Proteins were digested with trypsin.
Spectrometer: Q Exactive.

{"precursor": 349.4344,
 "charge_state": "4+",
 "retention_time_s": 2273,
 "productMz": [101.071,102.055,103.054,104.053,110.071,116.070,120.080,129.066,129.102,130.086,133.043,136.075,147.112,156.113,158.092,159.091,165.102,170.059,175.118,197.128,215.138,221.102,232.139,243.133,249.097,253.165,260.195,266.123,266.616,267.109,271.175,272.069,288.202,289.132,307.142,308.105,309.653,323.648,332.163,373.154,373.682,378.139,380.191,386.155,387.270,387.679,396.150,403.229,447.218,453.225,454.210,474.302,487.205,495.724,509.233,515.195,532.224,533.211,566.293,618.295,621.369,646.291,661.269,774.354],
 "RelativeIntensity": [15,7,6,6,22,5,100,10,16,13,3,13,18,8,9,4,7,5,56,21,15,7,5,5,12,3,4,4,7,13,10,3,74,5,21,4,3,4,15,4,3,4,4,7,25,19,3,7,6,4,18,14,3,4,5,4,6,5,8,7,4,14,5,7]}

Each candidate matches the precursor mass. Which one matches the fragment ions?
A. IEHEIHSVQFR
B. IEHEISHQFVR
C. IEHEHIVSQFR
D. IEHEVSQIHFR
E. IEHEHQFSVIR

Chosen: E (IEHEHQFSVIR). In terms of matched b and y ions, the counts are 4 for A, 4 for B, 6 for C, 4 for D and 12 for E.

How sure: 0.99
Interpreted peaks: 120.08 immonium F | 288.20 y2 | 175.12 y1 | 387.27 y3 | 110.07 immonium H | 387.68 b6++ | 101.07 immonium Q | 215.14 a2 | 646.29 b5 | 474.30 y4 | 267.11 internal-EH | 249.10 internal-EH-H2O | 271.18 y2-NH3 | 158.09 y1-NH3 | 618.30 a5 | 774.35 b6 | 102.06 immonium E | 532.22 internal-HEHQ | 243.13 b2 | 509.23 b4 | 533.21 internal-EHEH | 621.37 y5 | 495.72 b8-H2O++ | 323.65 b5++ | 266.12 internal-HQ | 378.14 internal-EHE-H2O | 380.19 b3 | 396.15 internal-EHE